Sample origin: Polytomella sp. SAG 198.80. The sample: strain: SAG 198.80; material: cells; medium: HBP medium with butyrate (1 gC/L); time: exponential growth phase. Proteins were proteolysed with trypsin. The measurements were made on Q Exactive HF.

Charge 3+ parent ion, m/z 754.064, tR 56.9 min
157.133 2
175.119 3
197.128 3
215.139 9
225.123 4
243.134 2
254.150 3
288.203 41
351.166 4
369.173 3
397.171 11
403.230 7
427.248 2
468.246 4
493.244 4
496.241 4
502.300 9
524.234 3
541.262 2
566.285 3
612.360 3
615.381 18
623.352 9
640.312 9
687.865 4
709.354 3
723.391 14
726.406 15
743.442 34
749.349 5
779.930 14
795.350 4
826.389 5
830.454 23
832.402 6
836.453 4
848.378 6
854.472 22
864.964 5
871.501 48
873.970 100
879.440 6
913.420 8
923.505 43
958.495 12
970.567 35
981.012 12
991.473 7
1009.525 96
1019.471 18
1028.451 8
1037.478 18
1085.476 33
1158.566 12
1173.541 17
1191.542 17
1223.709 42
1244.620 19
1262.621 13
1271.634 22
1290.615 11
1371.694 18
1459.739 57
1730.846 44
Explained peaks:
mz,ion
175.119,y1
288.203,y2
403.230,y3
502.300,y4
615.381,y5
743.442,y6
871.501,y7
970.567,y8
1223.709,y11
612.360,y11(2+)
687.865,y12(2+)
723.391,y13(2+)
779.930,y14(2+)
830.454,y15(2+)
873.970,y16(2+)
923.505,y17(2+)
981.012,y18(2+)
1009.525,y19(2+)
243.134,b2
1037.478,b10
1191.542,b12
1290.615,b13
726.406,y6-NH3
854.472,y7-NH3
427.248,y7-H2O(2+)
864.964,y16-H2O(2+)
225.123,b2-H2O
397.171,b4-H2O
496.241,b5-H2O
1019.471,b10-H2O
1173.541,b12-H2O
215.139,a2
1262.621,a13
254.150,int(PGV)
Shortlist:
* ELGDVSTLAEPGVVQQLVDLR plus a sodium ion in place of a proton (+21.982 Da), site not determined, high